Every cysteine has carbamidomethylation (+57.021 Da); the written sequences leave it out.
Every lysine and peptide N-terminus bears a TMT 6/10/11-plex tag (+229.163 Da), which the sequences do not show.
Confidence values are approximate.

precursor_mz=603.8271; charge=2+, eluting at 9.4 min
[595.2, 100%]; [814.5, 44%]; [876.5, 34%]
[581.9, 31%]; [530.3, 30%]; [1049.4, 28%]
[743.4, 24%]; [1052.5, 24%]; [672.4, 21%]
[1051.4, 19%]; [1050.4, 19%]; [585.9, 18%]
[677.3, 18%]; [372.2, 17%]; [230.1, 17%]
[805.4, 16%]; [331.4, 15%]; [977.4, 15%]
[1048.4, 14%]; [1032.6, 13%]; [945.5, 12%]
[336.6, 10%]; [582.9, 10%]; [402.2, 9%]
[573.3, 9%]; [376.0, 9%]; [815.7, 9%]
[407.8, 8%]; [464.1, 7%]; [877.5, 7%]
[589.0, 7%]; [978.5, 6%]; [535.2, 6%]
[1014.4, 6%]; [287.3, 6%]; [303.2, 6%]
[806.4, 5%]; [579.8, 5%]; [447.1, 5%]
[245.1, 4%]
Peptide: TAQAAAAMSR 99%
Formula: C46[13C]4H88N15[15N]O16S; Matched intensity: 59%; Bond coverage: 8 of 9; Protein: Galactokinase (Galk1, Q9R0N0); Location: 288-297; Measured neutral mass: 1205.640 Da; Order taken from the database: none
Peak annotations:
245.1  y2-NH3
303.2  a1
331.4  b1
402.2  b2
447.1  y4-NH3
464.1  y4
530.3  b3
535.2  y5
573.3  a4
595.2  precursor-H2O++
672.4  b5
677.3  y7
743.4  b6
805.4  y8
806.4  y8 isotope
814.5  b7
876.5  y9
877.5  y9 isotope
945.5  b8
1014.4  b9-H2O
1032.6  b9

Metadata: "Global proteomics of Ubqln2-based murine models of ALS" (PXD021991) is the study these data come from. Species in the dataset: Homo sapiens and Mus musculus. Sample conditions: material: hippocampus; tmt channels: Ubqln2 knockout and wild type littermates mixed; method: TMT10-plex SPS-MS3, Orbitrap Fusion; fraction: 2. Enzyme used for proteolysis: trypsin. MS/MS fragmentation: CID. Fragments were measured at unit resolution, so match them within 0.5 m/z.